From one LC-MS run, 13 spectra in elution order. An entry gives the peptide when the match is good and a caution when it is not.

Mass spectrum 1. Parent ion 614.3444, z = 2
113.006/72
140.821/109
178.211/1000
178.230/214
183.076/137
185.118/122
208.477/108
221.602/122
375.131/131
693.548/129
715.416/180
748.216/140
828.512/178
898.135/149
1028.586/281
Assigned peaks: y5 = 715.416 | y6 +L = 828.512 | y8 +AE = 1028.586 | b2-NH3 = 183.076
Putative peptide: AQAELNALK[GG]R (strong)
Calculated monoisotopic mass: 1226.6731 Da

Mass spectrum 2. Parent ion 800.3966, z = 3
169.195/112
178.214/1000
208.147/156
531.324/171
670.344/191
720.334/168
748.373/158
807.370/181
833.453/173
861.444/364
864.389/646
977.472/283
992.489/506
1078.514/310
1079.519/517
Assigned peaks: y7 = 720.334 | y8 +S = 807.370 | y9 +G = 864.389 | y10 +L = 977.472 | y11 +T = 1078.514 | b6 = 748.373 | b7 +I = 861.444 | b8 +M = 992.489 | b9 +S = 1079.519 | a7 = 833.453
Putative peptide: ALRDEYIMSK[GG]TLGSGAC[Carbamidomethyl]GEVK (strong)
Calculated monoisotopic mass: 2398.1621 Da

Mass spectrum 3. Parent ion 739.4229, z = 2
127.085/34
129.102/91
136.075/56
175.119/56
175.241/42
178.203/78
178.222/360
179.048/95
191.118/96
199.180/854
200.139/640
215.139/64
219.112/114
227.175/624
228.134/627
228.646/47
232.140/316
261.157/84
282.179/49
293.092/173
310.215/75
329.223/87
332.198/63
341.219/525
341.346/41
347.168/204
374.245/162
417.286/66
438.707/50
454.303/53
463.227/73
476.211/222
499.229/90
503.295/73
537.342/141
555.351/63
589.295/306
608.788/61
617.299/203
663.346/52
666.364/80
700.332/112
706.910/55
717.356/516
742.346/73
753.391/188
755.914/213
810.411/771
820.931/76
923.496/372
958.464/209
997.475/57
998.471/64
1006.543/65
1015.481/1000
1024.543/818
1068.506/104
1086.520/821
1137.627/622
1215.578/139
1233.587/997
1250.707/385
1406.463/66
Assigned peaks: y2 +NK = 261.157 | y3 +K[GG] = 503.295 | y4 +Y = 666.364 | y5 +S = 753.391 | y6 +G = 810.411 | y7 +I = 923.496 | y8 +T = 1024.543 | y9 +L = 1137.627 | y10 +L = 1250.707 | b2 +NI = 228.134 | b3 +L = 341.219 | b4 +L = 454.303 | b5 +T = 555.351 | y1-H2O = 129.102 | y8-H2O = 1006.543 | b5-H2O = 537.342 | a2 = 200.139 | imm. Y = 136.075
Putative peptide: NILLTIGSYK[GG]NK (very strong)
Calculated monoisotopic mass: 1476.8300 Da

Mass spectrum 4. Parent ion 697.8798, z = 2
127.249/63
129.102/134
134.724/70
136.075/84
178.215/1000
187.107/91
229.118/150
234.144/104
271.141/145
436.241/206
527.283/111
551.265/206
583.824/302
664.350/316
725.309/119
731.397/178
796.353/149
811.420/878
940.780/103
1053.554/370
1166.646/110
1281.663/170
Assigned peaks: y2 +SK = 234.144 | y4 +TT = 436.241 | y5 +D = 551.265 | y6 +I = 664.350 | y7 +F = 811.420 | y8 +K[GG] = 1053.554 | y8^2 = 527.283 | y9 +L = 1166.646 | y9^2 = 583.824 | y10 +D = 1281.663 | b2 +ID = 229.118 | y1-H2O = 129.102
Putative peptide: IDLK[GG]FIDTTSK (very strong)
Calculated monoisotopic mass: 1393.7453 Da

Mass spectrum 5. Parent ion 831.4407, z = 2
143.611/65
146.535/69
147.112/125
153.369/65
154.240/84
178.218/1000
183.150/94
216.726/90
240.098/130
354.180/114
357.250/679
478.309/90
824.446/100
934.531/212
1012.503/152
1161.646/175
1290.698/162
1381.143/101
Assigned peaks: y1 +K = 147.112 | y3 +PL = 357.250 | y8 = 934.531 | y10 +NL = 1161.646 | y11 +E = 1290.698 | b2-H2O = 354.180
Putative peptide: EK[GG]ENLSYDLVPLK (strong)
Calculated monoisotopic mass: 1660.8672 Da

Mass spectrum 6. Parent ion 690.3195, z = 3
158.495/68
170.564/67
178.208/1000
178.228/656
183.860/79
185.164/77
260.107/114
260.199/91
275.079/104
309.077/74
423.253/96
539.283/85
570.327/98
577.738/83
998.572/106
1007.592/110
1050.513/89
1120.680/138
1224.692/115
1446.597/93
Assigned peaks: y2 +LK = 260.199 | y3 +Y = 423.253 | y4 +F = 570.327 | y7 +SK[GG]V = 998.572 | b2 +NC[Carbamidomethyl] = 275.079
Putative peptide: NC[Carbamidomethyl]NDFQYESK[GG]VFYLK (strong)
Calculated monoisotopic mass: 2067.9360 Da

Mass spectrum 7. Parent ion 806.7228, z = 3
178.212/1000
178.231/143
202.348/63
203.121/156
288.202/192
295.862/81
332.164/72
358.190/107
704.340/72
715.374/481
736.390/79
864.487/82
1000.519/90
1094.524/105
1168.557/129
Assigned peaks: y2 +LR = 288.202 | y7 = 715.374 | y7^2 = 358.190 | y18^2 = 1094.524 | b3 +VMT = 332.164 | a2 = 203.121
Putative peptide: VMTVSFHK[GG]YGEYFPGTGDLR (weak)

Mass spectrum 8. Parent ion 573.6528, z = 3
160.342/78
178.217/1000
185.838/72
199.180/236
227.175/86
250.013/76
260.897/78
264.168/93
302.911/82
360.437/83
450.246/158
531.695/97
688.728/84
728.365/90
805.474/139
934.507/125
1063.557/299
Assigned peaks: y3 +FQR = 450.246 | y5 +K[GG]I = 805.474 | y6 +E = 934.507 | y7 +E = 1063.557 | b2 +LL = 227.175 | a2 = 199.180
Putative peptide: LLSAGTIEEK[GG]IFQR (strong)
Calculated monoisotopic mass: 1717.9363 Da

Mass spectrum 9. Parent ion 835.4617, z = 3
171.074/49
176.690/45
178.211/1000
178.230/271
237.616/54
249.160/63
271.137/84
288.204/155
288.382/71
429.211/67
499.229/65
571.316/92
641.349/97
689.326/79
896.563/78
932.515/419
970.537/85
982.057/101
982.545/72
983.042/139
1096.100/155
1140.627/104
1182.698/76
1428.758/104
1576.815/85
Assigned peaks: y2 +IR = 288.204 | y5 +PAD = 571.316 | y9 = 970.537 | y11 +AV = 1140.627 | y18^2 = 932.515 | y19^2 +V = 982.057 | y21^2 +DI = 1096.100 | b3 +AK[GG]D = 429.211 | b5 +IV = 641.349
Putative peptide: AK[GG]DIVPGDIVEIAVGDKVPADIR (strong)
Calculated monoisotopic mass: 2503.3646 Da

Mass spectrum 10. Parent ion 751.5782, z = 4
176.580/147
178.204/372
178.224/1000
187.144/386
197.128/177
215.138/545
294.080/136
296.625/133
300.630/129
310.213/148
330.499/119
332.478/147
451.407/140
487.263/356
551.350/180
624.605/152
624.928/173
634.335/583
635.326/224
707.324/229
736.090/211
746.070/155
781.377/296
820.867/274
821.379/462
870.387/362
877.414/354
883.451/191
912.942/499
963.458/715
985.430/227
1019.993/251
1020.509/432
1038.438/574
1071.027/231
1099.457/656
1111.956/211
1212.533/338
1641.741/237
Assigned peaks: y5 = 487.263 | y6 +F = 634.335 | y7 +M[Oxidation] = 781.377 | y17^2 = 985.430 | b17^3 = 624.605 | b19^2 +FG = 1038.438 | b20^2 +F = 1111.956
Putative peptide: DGHQSSHGDIFSHFFGDFGFM[Oxidation]FGGTPR (weak)

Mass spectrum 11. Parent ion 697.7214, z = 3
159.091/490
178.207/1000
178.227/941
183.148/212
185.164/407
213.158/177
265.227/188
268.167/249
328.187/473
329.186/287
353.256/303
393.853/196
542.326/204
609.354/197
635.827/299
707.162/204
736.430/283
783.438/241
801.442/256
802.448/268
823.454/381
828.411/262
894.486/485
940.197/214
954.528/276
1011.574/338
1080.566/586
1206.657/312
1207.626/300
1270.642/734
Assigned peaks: y6 = 736.430 | y7 +S = 823.454 | y8 +A = 894.486 | y9 +W = 1080.566 | b4 = 542.326 | b7 +TAS = 801.442 | b9 +PL = 1011.574 | b7-H2O = 783.438 | imm. W = 159.091
Putative peptide: K[GG]SLVTASPLWASFLESLK (strong)
Calculated monoisotopic mass: 2090.1412 Da

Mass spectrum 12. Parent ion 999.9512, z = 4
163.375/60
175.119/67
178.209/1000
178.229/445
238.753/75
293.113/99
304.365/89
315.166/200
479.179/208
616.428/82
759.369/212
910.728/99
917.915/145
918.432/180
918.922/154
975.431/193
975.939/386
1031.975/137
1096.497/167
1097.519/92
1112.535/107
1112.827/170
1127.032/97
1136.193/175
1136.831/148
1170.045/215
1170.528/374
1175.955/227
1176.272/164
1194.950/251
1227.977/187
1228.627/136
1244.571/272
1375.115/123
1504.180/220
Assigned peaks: y1 +R = 175.119 | y12^2 = 759.369 | y15^2 +AMD = 917.915 | y16^2 +D = 975.431 | y17^2 +L = 1031.975 | y18^2 +E = 1096.497 | y19^2 +F = 1170.045 | b4 = 479.179 | b22^3 = 910.728 | y16^2+i = 975.939
Putative peptide: ADYEIASK[GG]EQDFFFELDAMDHLQSFIADC[Carbamidomethyl]DRR (strong)
Calculated monoisotopic mass: 3995.7731 Da

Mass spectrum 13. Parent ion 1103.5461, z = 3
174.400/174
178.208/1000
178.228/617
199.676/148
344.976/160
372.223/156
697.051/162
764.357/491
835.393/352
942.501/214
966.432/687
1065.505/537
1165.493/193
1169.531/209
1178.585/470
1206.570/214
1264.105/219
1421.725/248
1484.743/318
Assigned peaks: y7 = 764.357 | y8 +A = 835.393 | y9 +M = 966.432 | y10 +V = 1065.505 | y11 +L = 1178.585
Putative peptide: LNNPGSTVFTEDC[Carbamidomethyl]NILLK[GG]LVMAGETTNSR (weak)

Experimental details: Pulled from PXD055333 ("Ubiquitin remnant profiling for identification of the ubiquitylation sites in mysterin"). Sample from Homo sapiens. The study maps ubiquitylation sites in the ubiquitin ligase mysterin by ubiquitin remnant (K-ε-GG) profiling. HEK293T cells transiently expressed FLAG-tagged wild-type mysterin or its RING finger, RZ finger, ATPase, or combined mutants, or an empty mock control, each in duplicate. Conditions of this sample: strain: HEK293T; material: cells; genotype: mysterin RING finger mutant (H4014N) overexpression; extract: K-ε-GG ubiquitin remnant peptide enrichment. The digest was prepared with trypsin. Run on Orbitrap Fusion Lumos, fragmented with HCD.